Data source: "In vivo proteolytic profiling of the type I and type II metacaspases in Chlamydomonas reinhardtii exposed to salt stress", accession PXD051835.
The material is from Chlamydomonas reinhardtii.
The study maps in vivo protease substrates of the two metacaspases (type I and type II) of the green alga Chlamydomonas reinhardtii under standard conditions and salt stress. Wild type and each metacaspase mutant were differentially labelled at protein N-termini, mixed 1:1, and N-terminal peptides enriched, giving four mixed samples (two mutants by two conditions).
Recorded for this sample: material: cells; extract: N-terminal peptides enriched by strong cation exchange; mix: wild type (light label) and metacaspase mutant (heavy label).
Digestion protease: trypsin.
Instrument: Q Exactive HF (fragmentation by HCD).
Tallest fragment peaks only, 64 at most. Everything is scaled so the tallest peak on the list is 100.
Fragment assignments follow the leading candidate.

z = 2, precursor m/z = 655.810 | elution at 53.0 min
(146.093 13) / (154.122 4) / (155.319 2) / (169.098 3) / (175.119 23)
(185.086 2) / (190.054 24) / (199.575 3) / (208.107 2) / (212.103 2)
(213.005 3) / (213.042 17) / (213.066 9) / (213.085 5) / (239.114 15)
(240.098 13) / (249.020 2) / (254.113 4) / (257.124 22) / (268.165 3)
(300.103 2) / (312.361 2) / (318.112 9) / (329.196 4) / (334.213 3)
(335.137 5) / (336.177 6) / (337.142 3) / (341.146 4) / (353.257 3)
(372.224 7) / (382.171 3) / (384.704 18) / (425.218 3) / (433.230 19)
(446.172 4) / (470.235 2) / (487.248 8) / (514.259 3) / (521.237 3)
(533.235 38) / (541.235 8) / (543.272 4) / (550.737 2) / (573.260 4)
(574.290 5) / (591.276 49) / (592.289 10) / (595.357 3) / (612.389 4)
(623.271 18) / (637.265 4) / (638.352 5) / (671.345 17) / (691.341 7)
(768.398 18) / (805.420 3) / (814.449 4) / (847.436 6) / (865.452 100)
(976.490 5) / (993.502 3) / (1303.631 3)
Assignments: y_9 865.452 | b_1 190.054 | y_1 175.119 | int QQ 257.124 | y_9++ 433.230 | y_8++ 384.704 | y_8 768.398 | y_7 671.345 | b_2 318.112 | y_9-H2O 847.436 | y_7++ 336.177 | y_10-NH3 976.490 | y_6 574.290 | b_2-CH4SO 254.113 | b_3 446.172 | b_3-CH4SO 382.171 | y_10 993.502 | b_2-H2O 300.103 | int PGG 212.103
Peptide: (+42.01)-M(+15.99)QQPPPGGGLDR
How sure: almost certain
Modifications: acetylation on the N-terminus and oxidation on M1
Formula: C54H87N17O19S
Calculated monoisotopic mass: 1309.6085 Da
Intensity explained: 48%
Bonds covered: 7 of 11
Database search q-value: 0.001
Protein: Uncharacterized protein (CHLRE_13g575600v5, A0A2K3CZZ2)
Location: 1-12